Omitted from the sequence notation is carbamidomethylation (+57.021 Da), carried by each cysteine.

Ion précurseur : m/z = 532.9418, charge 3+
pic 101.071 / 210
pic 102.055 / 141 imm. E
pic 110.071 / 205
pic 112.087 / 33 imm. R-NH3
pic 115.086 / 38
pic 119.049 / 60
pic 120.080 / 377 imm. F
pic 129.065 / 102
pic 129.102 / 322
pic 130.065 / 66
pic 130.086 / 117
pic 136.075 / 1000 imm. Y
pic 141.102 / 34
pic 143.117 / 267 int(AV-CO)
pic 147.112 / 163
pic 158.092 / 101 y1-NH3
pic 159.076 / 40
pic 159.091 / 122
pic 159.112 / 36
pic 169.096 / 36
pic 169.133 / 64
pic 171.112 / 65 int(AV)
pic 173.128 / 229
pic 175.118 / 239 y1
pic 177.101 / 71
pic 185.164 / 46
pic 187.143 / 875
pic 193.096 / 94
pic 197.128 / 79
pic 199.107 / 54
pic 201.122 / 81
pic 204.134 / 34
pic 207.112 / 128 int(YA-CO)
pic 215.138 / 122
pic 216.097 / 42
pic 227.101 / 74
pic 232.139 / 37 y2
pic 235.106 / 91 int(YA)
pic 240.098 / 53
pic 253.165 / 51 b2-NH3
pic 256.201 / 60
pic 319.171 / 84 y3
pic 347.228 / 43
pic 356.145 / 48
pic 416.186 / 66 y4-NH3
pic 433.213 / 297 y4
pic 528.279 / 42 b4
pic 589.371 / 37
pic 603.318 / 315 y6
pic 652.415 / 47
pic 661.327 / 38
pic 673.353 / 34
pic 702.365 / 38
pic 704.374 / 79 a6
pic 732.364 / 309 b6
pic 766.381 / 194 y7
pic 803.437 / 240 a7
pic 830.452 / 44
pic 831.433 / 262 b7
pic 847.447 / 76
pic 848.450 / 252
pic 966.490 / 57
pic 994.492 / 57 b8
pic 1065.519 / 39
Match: LREEFGVYAVNSGR [99%]
Mods: none
Monoisotopic mass: 1595.8056 Da
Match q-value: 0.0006
Observed mass: 1595.804 Da

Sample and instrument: The peptides result from digestion with trypsin. Recorded with HCD fragmentation (instrument: Q Exactive HF).